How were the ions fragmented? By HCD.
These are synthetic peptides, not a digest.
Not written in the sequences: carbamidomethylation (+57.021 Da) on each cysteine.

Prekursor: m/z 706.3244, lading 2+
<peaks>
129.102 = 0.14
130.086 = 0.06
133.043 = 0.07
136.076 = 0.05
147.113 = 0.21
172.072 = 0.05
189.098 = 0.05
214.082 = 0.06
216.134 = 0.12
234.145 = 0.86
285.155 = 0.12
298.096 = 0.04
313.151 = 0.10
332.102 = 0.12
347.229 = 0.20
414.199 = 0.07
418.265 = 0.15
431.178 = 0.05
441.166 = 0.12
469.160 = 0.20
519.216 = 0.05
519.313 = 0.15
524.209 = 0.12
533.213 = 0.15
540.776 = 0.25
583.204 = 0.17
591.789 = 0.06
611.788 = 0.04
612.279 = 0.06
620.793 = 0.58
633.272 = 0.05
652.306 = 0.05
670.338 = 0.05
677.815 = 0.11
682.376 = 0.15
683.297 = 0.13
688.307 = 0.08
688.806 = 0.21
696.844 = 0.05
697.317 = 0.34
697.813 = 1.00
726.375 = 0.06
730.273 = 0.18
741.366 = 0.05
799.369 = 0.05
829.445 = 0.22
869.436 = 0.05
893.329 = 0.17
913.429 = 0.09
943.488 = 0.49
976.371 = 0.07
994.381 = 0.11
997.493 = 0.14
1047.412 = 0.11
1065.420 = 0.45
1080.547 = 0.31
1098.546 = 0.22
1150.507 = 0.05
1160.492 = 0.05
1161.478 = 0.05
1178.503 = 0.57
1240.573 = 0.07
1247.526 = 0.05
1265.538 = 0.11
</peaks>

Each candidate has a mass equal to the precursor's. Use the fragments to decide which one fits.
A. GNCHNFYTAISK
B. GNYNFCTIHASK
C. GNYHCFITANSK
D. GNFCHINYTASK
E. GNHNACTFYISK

A. Matching b and y ions: 25 for A, 9 for B, 9 for C, 9 for D and 12 for E.

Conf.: high
Peak identities:
* 147.113 = y1
* 234.145 = y2
* 347.229 = y3
* 418.265 = y4
* 519.313 = y5
* 682.376 = y6
* 829.445 = y7
* 943.488 = y8
* 1080.547 = y9
* 540.776 = y9²⁺
* 1240.573 = y10
* 620.793 = y10²⁺
* 677.815 = y11²⁺
* 172.072 = b2
* 332.102 = b3
* 469.160 = b4
* 583.204 = b5
* 730.273 = b6
* 893.329 = b7
* 994.381 = b8
* 1065.420 = b9
* 533.213 = b9²⁺
* 1178.503 = b10
* 1265.538 = b11
* 633.272 = b11²⁺
* 129.102 = y1-H2O
* 130.086 = y1-NH3
* 216.134 = y2-H2O
* 611.788 = y10-H2O²⁺
* 612.279 = y10-NH3²⁺
* 976.371 = b8-H2O
* 1047.412 = b9-H2O
* 524.209 = b9-H2O²⁺
* 1160.492 = b10-H2O
* 1161.478 = b10-NH3
* 1247.526 = b11-H2O
* 441.166 = a4
* 1150.507 = a10
* 697.317 = prec-H2O²⁺
* 697.813 = prec-NH3²⁺
* 298.096 = int CH
* 133.043 = Imm-C(cam)
* 136.076 = Imm-Y